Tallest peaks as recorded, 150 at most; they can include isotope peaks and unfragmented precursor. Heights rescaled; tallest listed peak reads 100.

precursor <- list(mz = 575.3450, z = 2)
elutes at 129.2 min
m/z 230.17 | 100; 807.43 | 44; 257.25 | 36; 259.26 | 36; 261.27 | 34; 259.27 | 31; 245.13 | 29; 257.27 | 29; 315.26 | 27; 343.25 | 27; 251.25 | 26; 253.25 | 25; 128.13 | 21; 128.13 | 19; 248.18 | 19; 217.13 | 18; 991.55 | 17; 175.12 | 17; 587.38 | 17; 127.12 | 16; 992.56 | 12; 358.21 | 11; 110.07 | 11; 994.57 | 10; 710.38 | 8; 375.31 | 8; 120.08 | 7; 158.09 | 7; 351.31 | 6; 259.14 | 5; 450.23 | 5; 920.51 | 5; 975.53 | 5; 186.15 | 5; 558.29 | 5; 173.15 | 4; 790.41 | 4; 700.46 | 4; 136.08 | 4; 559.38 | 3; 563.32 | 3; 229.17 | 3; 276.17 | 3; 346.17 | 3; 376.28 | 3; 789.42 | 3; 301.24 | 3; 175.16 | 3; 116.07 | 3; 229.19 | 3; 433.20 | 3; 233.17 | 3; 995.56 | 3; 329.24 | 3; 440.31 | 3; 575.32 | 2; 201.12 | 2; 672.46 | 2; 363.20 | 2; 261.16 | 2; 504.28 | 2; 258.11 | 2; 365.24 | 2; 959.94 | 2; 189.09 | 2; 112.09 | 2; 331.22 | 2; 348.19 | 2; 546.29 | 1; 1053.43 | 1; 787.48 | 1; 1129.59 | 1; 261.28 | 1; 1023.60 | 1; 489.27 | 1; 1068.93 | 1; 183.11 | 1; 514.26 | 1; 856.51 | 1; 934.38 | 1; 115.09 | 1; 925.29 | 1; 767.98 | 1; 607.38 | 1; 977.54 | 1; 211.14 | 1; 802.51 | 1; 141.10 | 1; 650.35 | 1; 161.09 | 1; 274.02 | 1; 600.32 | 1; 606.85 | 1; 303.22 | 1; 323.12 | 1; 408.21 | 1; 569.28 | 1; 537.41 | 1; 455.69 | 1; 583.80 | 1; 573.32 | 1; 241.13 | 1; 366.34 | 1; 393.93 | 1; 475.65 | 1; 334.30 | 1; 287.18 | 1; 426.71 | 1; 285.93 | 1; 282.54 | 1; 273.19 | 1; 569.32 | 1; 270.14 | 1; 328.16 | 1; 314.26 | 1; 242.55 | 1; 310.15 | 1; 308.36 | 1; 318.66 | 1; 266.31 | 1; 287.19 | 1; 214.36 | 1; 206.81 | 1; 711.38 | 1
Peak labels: 112.09 (R-NH3 immonium) | 120.08 (F immonium) | 127.12 (reporter) | 128.13 (reporter) | 128.13 (reporter) | 158.09 (y1-NH3+) | 175.12 (y1+) | 230.17 (cleaved tag) | 259.14 (y2-NH3+) | 276.17 (y2+) | 315.26 (a1+) | 343.25 (b1+) | 346.17 (y3-NH3+) | 348.19 (internal FLS) | 358.21 (internal PFL) | 363.20 (y3+) | 433.20 (y4-NH3+) | 440.31 (b2+) | 450.23 (y4+) | 546.29 (y5-NH3+) | 559.38 (a3+) | 563.32 (y5+) | 587.38 (b3+) | 672.46 (a4+) | 700.46 (b4+) | 710.38 (y6+) | 711.38 (y6+ iso1) | 787.48 (b5+) | 789.42 (y7-H2O+) | 790.41 (y7-NH3+) | 807.43 (y7+) | 856.51 (b6-H2O+)
Candidates, best first:
1. (tmt)-LPFLSSTR, 0.99
PTMs: a TMT 6/10/11-plex tag on the N-terminus | Molecular formula: C50[13C]4H89N12[15N]O14 | Theoretical neutral mass: 1148.6756 Da | Explained intensity: 45% | Bonds covered: 7 of 7 | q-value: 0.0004 | Source protein: Calpain-5 (MGAL_10B035565, A0A8B6C5I5) | Protein positions: 5-12 | Species: Mytilus galloprovincialis | Precursor neutral mass: 1148.675 Da | Residues whose order the peaks leave open: none

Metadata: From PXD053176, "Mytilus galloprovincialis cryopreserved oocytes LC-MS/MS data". The sample analysed here came from Mytilus galloprovincialis. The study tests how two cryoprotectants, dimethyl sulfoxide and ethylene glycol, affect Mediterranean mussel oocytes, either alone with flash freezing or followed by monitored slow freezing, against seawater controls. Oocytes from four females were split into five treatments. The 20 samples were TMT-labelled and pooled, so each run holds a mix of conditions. Experimental condition: material: oocytes; multiplexed conditions: seawater control, DMSO 1.5 M, ethylene glycol 1.5 M, each cryoprotectant with flash freezing or monitored slow freezing; fraction: 8. Digestion of the proteins employed trypsin. Data acquired on LTQ Orbitrap Elite.